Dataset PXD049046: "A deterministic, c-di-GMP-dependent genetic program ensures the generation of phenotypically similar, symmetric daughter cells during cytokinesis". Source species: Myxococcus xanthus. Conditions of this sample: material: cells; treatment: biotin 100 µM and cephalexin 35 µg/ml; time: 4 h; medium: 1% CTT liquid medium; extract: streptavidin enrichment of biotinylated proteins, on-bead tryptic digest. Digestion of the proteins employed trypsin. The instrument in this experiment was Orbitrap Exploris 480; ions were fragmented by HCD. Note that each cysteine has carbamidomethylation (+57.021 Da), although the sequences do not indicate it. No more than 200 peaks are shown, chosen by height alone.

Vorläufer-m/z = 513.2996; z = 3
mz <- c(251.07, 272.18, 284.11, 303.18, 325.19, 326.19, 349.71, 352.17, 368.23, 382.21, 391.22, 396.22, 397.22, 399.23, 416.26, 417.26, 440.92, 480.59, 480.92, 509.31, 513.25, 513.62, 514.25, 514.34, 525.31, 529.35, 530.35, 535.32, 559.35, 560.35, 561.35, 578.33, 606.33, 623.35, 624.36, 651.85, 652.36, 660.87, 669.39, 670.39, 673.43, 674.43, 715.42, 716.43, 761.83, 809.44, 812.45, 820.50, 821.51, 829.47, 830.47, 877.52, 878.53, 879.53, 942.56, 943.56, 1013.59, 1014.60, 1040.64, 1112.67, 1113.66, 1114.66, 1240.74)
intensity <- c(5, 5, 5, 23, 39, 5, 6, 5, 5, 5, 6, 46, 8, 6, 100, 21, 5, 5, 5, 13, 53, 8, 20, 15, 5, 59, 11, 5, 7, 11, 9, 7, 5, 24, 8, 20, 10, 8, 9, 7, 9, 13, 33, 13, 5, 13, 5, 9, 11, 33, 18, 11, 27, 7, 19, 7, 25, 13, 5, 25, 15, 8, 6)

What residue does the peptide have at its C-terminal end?
R, arginine.

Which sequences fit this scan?
TVPQVAINWLLQR
Chance of being right: 99%
Also possible: none found

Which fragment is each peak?
303.18 (y2); 416.26 (y3); 529.35 (y4); 715.42 (y5); 829.47 (y6); 942.56 (y7); 1013.59 (y8); 1112.67 (y9); 669.39 (y11^2+); 525.31 (b5); 399.23 (y3-NH3); 349.71 (y5-NH3^2+); 812.45 (y6-NH3); 660.87 (y11-NH3^2+); 578.33 (b6-H2O); 325.19 (internal VPQ); 396.22 (internal PQVA); 509.31 (internal PQVAI); 623.35 (internal PQVAIN); 326.19 (internal VPQ M+1); 417.26 (y3 M+1); 530.35 (y4 M+1); 624.36 (internal PQVAIN M+1); 830.47 (y6 M+1); 943.56 (y7 M+1); 1014.60 (y8 M+1); 1113.66 (y9 M+1); 1114.66 (y9 M+2)

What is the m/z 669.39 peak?
The signal at m/z 669.39 is annotated y11^2+: the last 11 residues (PQVAINWLLQR), charge 2+.

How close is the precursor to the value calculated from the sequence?
Against the calculated m/z of 513.2998, the error is -0.4 ppm.

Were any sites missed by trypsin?
No missed cleavages.